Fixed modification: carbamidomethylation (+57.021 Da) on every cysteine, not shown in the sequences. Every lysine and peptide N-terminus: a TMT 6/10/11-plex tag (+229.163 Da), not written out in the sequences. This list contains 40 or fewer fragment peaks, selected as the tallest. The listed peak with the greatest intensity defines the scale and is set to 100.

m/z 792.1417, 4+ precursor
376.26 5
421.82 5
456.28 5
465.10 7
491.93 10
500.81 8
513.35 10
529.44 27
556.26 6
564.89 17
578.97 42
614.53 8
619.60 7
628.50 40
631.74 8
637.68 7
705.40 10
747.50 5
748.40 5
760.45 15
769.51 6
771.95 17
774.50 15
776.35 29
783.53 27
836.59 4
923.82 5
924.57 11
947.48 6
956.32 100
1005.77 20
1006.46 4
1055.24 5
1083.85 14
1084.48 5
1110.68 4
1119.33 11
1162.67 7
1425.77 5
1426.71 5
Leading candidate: MCLAHSAGVVPTSQSLADM[Oxidation]QDHAPAIGR 90%
Monoisotopic mass: 3164.5368 Da | Precursor mass error: +0.3 ppm | Share of listed intensity explained: 61% | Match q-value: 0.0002
Labelled peaks:
- 421.82: b5^2+
- 491.93: b7-H2O^2+
- 500.81: b7^2+
- 513.35: y5
- 529.44: b8^2+
- 556.26: y10^2+
- 578.97: b9^2+
- 628.50: b10^2+
- 637.68: y18^3+
- 705.40: b4
- 836.59: y8
- 956.32: y18^2+
- 1005.77: y19^2+
- 1055.24: y20^2+
- 1083.85: y21^2+
- 1119.33: y22^2+
- 1162.67: y23^2+
- 1425.77: a12

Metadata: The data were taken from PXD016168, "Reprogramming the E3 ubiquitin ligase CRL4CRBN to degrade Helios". The sample under study is from Homo sapiens. Sample conditions: run type: fraction series; strain: Jurkat; material: cells; health: T-cell acute lymphoblastic leukemia cell line; time: 4 hours; tmt channels: vehicle (DMSO) x3, ALV1 1 µM, ALV2 1 µM; fraction: 9. Proteolytic enzyme: trypsin. Precursors were fragmented using CID; instrument: Orbitrap Fusion Lumos. Expect fragment mass errors of up to 0.5 m/z.